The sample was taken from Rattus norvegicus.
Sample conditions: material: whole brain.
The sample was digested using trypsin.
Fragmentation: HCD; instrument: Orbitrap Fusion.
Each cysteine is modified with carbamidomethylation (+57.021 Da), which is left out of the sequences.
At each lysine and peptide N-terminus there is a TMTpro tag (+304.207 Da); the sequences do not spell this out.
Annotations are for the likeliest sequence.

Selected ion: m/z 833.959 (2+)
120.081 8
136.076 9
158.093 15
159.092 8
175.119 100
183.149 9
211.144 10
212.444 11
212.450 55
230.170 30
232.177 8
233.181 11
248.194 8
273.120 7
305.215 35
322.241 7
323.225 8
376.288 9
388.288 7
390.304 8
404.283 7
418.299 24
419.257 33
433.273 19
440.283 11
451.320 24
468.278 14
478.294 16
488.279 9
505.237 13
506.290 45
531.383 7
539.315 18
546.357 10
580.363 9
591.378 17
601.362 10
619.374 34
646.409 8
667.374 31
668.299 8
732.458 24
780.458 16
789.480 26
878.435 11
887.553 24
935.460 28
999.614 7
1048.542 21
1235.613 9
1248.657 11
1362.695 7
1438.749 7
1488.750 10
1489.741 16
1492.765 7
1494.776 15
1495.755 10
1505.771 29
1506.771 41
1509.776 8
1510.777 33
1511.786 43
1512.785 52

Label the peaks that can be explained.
{"y1": 175.119, "y4": 505.237, "y5": 668.299, "y7": 878.435, "y8": 935.460, "y9": 1048.542, "y11": 1248.657, "b1": 419.257, "b2": 506.290, "b3": 619.374, "b4": 732.458, "b5": 789.480, "b7": 999.614, "y1-NH3": 158.093, "y2-NH3": 273.120, "b2-H2O": 488.279, "b3-H2O": 601.362, "a2": 478.294, "a3": 591.378, "imm Y": 136.076, "cleaved tag": 305.215}

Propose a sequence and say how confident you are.
NSILGPLYSQDR, probability 0.99

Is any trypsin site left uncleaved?
Zero missed sites.

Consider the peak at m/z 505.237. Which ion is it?
The annotation at m/z 505.237 is y4, which stands for the last 4 residues (SQDR), charge 1+.